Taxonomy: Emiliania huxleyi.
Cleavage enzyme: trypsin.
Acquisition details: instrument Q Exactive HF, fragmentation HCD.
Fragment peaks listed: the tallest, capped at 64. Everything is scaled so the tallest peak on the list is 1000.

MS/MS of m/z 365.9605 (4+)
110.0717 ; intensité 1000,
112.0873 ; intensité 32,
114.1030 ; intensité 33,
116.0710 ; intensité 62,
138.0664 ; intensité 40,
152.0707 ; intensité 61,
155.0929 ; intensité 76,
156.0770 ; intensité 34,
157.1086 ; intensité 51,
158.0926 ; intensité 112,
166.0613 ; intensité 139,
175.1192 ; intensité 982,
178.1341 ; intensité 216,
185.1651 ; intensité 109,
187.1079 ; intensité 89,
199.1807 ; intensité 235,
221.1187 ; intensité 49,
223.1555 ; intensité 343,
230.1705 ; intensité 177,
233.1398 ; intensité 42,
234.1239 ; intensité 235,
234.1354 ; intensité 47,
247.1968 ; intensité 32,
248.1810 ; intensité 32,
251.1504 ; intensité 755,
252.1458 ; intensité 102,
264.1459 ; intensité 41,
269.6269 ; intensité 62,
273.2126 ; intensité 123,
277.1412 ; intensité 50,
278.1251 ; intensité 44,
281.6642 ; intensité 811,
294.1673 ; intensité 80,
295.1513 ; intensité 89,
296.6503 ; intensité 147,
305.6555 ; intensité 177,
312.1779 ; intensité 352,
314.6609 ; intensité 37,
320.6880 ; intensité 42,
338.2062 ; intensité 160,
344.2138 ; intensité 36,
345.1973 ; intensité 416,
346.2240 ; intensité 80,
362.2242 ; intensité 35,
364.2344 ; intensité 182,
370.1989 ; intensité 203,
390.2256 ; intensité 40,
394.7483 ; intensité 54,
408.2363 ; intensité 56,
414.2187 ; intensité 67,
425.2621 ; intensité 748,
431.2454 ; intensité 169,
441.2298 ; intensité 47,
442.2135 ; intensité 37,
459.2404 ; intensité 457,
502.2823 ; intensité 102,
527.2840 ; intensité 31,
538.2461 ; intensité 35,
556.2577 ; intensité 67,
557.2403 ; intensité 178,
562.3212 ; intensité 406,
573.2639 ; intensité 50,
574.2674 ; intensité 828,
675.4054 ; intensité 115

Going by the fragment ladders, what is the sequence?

The precursor's neutral mass is 1459.813 Da, given m/z 365.9605 and charge 4+.

Stepping through the y ions from the C-terminus, beginning from water plus a proton (19.018):
y1 175.1192: +156.1014 = R
y2 312.1779: +137.0587 = H
y3 425.2621: +113.0842 = L/I
y4 562.3212: +137.0591 = H
y5 675.4054: +113.0842 = L/I
The last y ion falls 785.41 short of MH+, which corresponds to an unread stretch

b series (read from the N-terminus; start 1.007, a proton):
b1 345.1973: +344.1900 = D with the terminal +229.16
b2 459.2404: +114.0431 = N
b3 574.2674: +115.0270 = D

The complement of y 675.4054 lies 212.15 from b 574.2674: possibly L/I + V (order not shown)

These singly charged ions give only part of the sequence: [TMT6plex]-DND<212.15>LHLHR. L is written for L/I.

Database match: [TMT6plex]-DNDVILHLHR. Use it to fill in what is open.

212.15 Da is VI, whose residues add up to 212.152.
Peptide mass: 1459.810 Da (calculated).

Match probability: 99%
Ion assignments:
mz,ion
110.07,H immonium
112.09,R-NH3 immonium
157.11,y1-H2O+
158.09,y1-NH3+
175.12,y1+
223.16,internal LH-CO
230.17,tag ion
251.15,internal LH
281.66,y4++
294.17,y2-H2O+
295.15,y2-NH3+
312.18,y2+
338.21,y5++
345.20,b1+
364.23,internal ILH
394.75,y6++
408.24,y3-NH3+
425.26,y3+
431.25,a2+
441.23,b2-H2O+
442.21,b2-NH3+
459.24,b2+
556.26,b3-H2O+
557.24,b3-NH3+
562.32,y4+
574.27,b3+
675.41,y5+